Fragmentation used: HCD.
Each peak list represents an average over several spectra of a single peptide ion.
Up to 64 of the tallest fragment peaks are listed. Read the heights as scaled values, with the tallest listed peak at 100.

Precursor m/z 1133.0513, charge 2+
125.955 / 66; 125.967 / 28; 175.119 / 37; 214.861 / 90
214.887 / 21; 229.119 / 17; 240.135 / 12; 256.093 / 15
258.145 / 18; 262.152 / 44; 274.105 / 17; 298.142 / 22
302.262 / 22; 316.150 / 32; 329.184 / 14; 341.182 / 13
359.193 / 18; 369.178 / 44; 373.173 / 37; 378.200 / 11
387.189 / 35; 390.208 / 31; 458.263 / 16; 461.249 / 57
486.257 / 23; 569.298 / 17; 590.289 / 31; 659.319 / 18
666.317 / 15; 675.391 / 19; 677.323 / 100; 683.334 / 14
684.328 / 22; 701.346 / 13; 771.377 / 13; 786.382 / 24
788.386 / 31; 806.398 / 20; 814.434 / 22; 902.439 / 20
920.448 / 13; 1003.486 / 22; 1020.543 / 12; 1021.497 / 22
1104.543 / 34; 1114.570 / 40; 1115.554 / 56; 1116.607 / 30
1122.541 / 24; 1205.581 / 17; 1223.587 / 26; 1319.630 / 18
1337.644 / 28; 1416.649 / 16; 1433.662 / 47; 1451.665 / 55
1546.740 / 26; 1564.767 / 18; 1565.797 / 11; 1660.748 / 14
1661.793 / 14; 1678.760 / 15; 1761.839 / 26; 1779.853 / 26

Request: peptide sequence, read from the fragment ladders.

The uncharged mass of the precursor at m/z 1133.0513 (2+) is 2264.088 Da.

Take water plus a proton (19.018) as the start and read the y series from the C-terminus:
y1 175.119: +156.101 = R
y2 262.152: +87.033 = S
y3 390.208: +128.056 = Q
y4 461.249: +71.041 = A
y5 590.289: +129.040 = E
y6 677.323: +87.034 = S
y7 806.398: +129.075 = L/I(+15.99)
y8 920.448: +114.050 = N
y9 1021.497: +101.049 = T
y10 1122.541: +101.044 = T
y11 1223.587: +101.046 = T
y12 1337.644: +114.057 = N
y14 1564.767: +227.123 = possibly A + R, or L/I + N, or Q + V
y16 1779.853: +215.086 = possibly N + T, or Q + S
End of the y ladder to MH+: 485.24 = residues not identified by this step

b series, reading in from the N-terminus, initial value a proton (1.007):
b2 229.119: +228.112 = possibly D + L/I, or E + V, or M + P
b3 316.150: +87.031 = S
b4 387.189: +71.039 = A
b5 486.257: +99.068 = V
b7 701.346: +215.089 = possibly N + T, or Q + S
b8 814.434: +113.088 = L/I

Given the precursor mass, the b ion at 814.434 and the y ion at 1337.644 break bonds that are 114.02 apart: N

Sequence with mass gaps: [228.112]SAV[215.089]LNNTTTNL[Oxidation]SEAQSR. L is written for L/I.

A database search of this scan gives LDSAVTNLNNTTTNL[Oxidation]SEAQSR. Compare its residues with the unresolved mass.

LD weighs 228.111, for the gap of 228.112.
TN weighs 215.091, for the gap of 215.089.
The whole peptide comes to 2264.088 Da, against 2264.088 measured.

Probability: 99%
Annotation: y1 at 175.12, b2 at 229.12, int SAV-H2O at 240.14, int DSA-H2O at 256.09, int SAV at 258.15, y2 at 262.15, int DSA at 274.11, b3-H2O at 298.14, b3 at 316.15, int TNL at 329.18, a4 at 359.19, b4-H2O at 369.18, int DSAV at 373.17, b4 at 387.19, y3 at 390.21, a5 at 458.26, y4 at 461.25, b5 at 486.26, b6-H2O at 569.30, y5 at 590.29, y6-H2O at 659.32, y6 at 677.32, b7-H2O at 683.33, b7-NH3 at 684.33, b7 at 701.35, y7-H2O at 788.39, y7 at 806.40, b8 at 814.43, y8-H2O at 902.44, y8 at 920.45, y9-H2O at 1003.49, y9 at 1021.50, y10-H2O at 1104.54, y10 at 1122.54, y11-H2O at 1205.58, y11 at 1223.59, y12-H2O at 1319.63, y12 at 1337.64, y13-H2O at 1433.66, y13 at 1451.67, y14-H2O at 1546.74, y14 at 1564.77, y15-NH3 at 1661.79, y16-H2O at 1761.84, y16 at 1779.85